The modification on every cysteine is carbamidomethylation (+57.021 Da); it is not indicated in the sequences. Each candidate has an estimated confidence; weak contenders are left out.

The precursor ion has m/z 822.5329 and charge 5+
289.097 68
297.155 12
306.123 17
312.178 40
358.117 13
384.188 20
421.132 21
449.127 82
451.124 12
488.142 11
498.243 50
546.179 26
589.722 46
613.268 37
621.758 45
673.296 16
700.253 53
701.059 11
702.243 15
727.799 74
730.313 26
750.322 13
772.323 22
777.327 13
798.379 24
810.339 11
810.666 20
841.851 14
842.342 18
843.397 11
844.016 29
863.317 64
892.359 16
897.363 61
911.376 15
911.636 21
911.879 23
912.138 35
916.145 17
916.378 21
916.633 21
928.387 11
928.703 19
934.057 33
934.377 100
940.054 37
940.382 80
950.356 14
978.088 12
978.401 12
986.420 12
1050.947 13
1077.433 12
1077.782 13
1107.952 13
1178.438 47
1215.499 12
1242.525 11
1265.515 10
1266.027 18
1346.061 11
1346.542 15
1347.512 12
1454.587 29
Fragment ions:
312.18	y2
498.24	y4
613.27	y5
750.32	y6
621.76	y10^2
1454.59	y12
727.80	y12^2
777.33	y13^2
841.85	y14^2
1107.95	y18^2
810.34	y20^3
1265.52	y21^2
844.02	y21^3
897.36	y22^3
940.05	y23^3
289.10	b3
449.13	b4
546.18	b5
700.25	b7
863.32	b8
950.36	b9
1178.44	b12
421.13	a4
940.38	y23^3 isotope
1266.03	y21^2 isotope
Match: CGACPPGYSGNGIQCTDVDECKEVPDACFNHN[+0.9840]GEHR
ID confidence: very high, 99%
Chemical formula: C165H246N52O62S5 | Mass error: -0.4 ppm | Intensity explained: 56% | Organism: Homo sapiens | Measured neutral mass: 4107.628 Da | Order not shown by the fragments: C1-A3, P6-G7, G10-G12, D17-V18, D19-K22, P25-D26, A27-N30, G33-E34, H35-R36

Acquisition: Origin (species): Homo sapiens. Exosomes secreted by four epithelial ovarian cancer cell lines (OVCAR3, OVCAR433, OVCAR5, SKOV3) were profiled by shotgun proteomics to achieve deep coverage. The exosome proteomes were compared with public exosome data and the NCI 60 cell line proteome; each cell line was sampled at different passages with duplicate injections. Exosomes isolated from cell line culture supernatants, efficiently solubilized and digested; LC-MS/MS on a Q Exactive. Conditions of this sample: strain: OVCAR433; material: exosomes from cell culture; health: epithelial ovarian cancer; method: Q Exactive LC-MS/MS. Protease for the digest: trypsin. Fragmentation technique: HCD.